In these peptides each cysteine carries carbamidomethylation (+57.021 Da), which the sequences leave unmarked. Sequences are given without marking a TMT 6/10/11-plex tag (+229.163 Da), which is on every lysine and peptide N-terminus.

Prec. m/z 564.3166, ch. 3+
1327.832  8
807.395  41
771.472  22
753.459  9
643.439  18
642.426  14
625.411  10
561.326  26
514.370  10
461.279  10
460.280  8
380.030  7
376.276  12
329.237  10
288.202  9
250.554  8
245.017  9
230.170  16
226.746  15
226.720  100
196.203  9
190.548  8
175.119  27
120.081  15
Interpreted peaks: 175.119 y1, 288.202 y2, 514.370 y4, 642.426 y5, 771.472 y6, 329.237 b1, 460.280 b2, 561.326 b3, 807.395 b5, 753.459 y6-H2O, 230.170 tag ion
Match: VMTMDIEQLLLR (0.99)
Chemical formula: C71[13C]4H132N17[15N]O21S2
Intensity explained: 46%
Precursor neutral mass: 1689.928 Da
Order not fixed by the main ion series: M4-D5

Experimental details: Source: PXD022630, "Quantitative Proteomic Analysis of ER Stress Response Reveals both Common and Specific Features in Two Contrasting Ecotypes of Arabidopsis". The sample was obtained from Arabidopsis thaliana. The sample: material: whole seedlings. Cleavage enzyme: trypsin. MS/MS on Q Exactive, fragmentation by HCD.